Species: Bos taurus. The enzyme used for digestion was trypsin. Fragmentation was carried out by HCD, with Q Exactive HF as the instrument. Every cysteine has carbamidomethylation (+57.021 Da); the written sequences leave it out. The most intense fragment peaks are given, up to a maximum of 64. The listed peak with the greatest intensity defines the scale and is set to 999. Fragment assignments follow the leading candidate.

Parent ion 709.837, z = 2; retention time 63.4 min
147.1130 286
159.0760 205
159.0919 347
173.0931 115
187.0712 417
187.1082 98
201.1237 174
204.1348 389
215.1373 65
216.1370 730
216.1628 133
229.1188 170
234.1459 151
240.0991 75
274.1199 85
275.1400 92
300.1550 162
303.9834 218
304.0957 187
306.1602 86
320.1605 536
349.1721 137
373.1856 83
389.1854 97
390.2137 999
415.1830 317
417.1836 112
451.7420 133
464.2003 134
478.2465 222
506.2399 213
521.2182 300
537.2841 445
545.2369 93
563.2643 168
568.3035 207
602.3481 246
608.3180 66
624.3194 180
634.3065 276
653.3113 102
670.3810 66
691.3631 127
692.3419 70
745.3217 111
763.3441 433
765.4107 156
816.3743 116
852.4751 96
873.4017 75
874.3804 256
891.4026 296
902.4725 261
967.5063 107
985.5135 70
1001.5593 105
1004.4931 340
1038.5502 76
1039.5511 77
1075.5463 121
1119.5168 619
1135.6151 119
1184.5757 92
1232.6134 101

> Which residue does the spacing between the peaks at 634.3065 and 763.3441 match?
Between the peaks lies a gap of 129.0376, matching glutamate (E), for which the residue mass is 129.0426.

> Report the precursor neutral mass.
The value is 1417.659 Da, the product of (m/z − 1.00728) and 2.

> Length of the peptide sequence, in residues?
Number of residues: 13.

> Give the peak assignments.
y1 147.1130
a2 159.0760
b2 187.0712
b3 300.1550
y3 349.1721
b4 415.1830
y4 464.2003
y5 521.2182
y6 634.3065
y7 763.3441
y8-H2O 873.4017
y8-NH3 874.3804
y8 891.4026
y9 1004.4931
y10 1119.5168
y11 1232.6134

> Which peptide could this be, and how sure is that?
DALDLQELGDSDK (very strong, 99%)

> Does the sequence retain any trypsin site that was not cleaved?
Missed sites: 0.

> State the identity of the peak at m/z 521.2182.
The identity of the m/z 521.2182 peak is y5: the last 5 residues (GDSDK), charge 1+.

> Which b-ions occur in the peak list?
b2, b3 and b4.

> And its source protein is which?
Neural cell adhesion molecule L1 (L1CAM, A0A3Q1MLS9), residues 694 to 706.